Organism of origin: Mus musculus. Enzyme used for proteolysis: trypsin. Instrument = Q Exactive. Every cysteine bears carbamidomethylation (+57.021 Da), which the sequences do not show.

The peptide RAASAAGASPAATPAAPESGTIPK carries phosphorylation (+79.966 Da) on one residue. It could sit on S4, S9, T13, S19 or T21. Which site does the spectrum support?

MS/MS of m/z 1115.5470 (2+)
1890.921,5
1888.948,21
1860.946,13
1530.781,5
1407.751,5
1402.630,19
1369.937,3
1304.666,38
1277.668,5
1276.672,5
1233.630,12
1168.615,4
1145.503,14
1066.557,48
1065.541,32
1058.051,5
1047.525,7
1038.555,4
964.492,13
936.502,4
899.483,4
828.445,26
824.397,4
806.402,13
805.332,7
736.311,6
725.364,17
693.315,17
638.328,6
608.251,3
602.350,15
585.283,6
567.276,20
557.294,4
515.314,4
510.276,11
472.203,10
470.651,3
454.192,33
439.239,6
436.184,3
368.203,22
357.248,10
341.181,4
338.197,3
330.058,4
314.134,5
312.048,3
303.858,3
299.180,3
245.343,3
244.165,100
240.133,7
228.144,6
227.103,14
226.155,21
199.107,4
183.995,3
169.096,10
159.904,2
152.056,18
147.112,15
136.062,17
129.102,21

The assignment to S4 agrees with b6 at 608.251 and b8 at 736.311, while the assignment to S9 does not. Supporting ion data: b8 at 736.311, y12 at 1168.615 and y15 at 1407.751. Fit: S4, not T13. The assignment to S4 agrees with y6 at 602.350, y8 at 828.445 and b16 at 1402.630, while the assignment to S19 does not. RAAS[+79.9663]AAGASPAATPAAPESGTIPK, modified at S4.

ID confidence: 99%
Annotation: 244.17: y2, 1066.56: precursor-H3PO4(2+), 1304.67: b16-H3PO4, 1065.54: b13-H3PO4, 828.45: y8, 368.20: b4-H3PO4, 1888.95: b22-H3PO4, 226.16: y2-H2O, 129.10: y1-H2O, 1402.63: b16, 693.32: b16-NH3(2+), 725.36: b9-H3PO4, 602.35: y6, 147.11: y1, 227.10: int. PE, 1145.50: b13-H2O, 964.49: b12-H3PO4, 1233.63: b15-H3PO4, 510.28: b6-H3PO4, 169.10: int. PA, 472.20: int. PESGT, 357.25: y3, 240.13: int. PAA, 805.33: b9-H2O, 585.28: int. PESGTI, 736.31: b8, 228.14: b2, 439.24: b5-H3PO4, 638.33: b8-H3PO4, 1530.78: b18-H3PO4, 1407.75: y15, 314.13: int. PES, 899.48: y9, 199.11: int. TP, 515.31: y5, 1168.62: y12, 341.18: int. PAAT, 608.25: b6, 299.18: b3